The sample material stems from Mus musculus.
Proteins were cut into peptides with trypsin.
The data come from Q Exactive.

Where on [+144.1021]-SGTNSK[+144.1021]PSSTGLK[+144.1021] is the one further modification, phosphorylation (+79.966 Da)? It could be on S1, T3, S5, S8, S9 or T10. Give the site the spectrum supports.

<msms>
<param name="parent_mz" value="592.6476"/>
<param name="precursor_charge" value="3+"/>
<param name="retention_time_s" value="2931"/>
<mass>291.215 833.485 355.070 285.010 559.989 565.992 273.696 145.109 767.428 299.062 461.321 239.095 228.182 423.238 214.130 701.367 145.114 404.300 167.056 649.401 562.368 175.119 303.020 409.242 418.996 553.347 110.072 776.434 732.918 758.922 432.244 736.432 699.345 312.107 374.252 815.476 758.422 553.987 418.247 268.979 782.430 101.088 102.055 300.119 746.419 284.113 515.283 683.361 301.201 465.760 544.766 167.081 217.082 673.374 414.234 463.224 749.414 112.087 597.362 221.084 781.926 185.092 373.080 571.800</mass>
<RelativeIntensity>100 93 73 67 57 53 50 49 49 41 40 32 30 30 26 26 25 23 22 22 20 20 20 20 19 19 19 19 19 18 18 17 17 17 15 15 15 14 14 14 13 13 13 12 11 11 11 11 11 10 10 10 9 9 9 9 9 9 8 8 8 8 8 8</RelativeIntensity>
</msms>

What is seen for b1 at 312.107 and y12 2+ at 732.918 fits S1 and does not fit T3. b1 at 312.107 and y12 2+ at 732.918 will fit S1 but will not fit S5. Modification at S1 explains y8 2+ at 553.347, y12 2+ at 732.918 and y7 at 833.485; modification at S8 does not. The peptide is [+144.1021]-S[+79.9663]GTNSK[+144.1021]PSSTGLK[+144.1021], with the modification on S1.

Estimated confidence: good
Fragment ions:
y1 +K[+144.1021]	291.215
y2 +L	404.300
y3 +G	461.321
y4 +T	562.368
y5 +S	649.401
y6 +S	736.432
y7 +P	833.485
y8 2+ +K[+144.1021]	553.347
y12 2+	732.918
b1 +[+144.1021]-S[+79.9663]	312.107
y7-H2O	815.476
b6-H3PO4 2+	423.238
b6-H2O 2+	463.224
b8-H3PO4 2+	515.283
a1	284.113
prec-H3PO4 3+	559.989
intact tag	145.109